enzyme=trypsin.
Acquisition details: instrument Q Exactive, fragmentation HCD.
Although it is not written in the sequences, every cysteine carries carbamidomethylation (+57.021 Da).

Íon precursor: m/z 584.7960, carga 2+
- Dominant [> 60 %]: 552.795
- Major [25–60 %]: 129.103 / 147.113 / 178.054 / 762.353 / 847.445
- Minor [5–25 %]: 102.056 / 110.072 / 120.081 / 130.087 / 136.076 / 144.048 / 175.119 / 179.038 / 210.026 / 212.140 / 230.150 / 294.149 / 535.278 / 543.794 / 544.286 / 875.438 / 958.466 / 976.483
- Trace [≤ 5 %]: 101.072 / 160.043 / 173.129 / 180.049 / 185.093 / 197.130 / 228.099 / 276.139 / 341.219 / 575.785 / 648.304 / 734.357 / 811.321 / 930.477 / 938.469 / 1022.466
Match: GRETFGNIM(ox)K
Confidence: fairly high, 90%
Calculated monoisotopic mass: 1167.5706 Da | Precursor error: +5.8 ppm | Measured neutral mass: 1167.577 Da | Order not shown by the fragments: G1-G6
Labelled peaks:
y(1) +K	147.113
y(2) +M(ox)	294.149
b(6)	648.304
b(7) +N	762.353
b(8) +I	875.438
b(9) +M(ox)	1022.466
y(1)-H2O	129.103
y(1)-NH3	130.087
y(2)-CH4SO	230.150
y(2)-H2O	276.139
a(7)	734.357
a(8)	847.445
prec-CH4SO++	552.795
prec-H2O++	575.785
immonium E	102.056
immonium F	120.081